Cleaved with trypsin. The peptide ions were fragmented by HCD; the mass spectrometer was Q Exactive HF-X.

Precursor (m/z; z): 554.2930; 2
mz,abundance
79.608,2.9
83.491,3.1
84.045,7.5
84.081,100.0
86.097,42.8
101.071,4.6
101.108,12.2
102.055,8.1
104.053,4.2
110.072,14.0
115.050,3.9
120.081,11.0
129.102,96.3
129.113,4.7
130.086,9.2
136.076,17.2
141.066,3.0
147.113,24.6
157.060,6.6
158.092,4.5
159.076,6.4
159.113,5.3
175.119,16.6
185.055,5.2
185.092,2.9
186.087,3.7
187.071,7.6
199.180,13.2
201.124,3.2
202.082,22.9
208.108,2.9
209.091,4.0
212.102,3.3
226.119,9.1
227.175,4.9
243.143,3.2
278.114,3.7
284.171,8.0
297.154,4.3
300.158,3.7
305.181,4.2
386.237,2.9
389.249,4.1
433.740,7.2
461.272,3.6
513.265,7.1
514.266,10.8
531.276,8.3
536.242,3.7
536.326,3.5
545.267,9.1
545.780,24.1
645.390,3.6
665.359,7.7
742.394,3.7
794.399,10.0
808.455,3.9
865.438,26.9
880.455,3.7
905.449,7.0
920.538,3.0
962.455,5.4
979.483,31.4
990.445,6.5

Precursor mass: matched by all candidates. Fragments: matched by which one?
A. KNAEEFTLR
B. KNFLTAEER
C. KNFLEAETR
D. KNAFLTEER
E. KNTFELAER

(A)

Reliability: 99%
Fragment ions: 175.119: y1 | 389.249: y3 | 536.326: y4 | 665.359: y5 | 794.399: y6 | 865.438: y7 | 979.483: y8 | 243.143: b2 | 158.092: y1-NH3 | 962.455: y8-NH3 | 226.119: b2-NH3 | 297.154: b3-NH3 | 101.108: a1 | 545.780: p-NH3 2+ | 84.045: immonium E-H2O | 84.081: immonium K-NH3 | 86.097: immonium L/I | 102.055: immonium E | 120.081: immonium F | 129.113: immonium R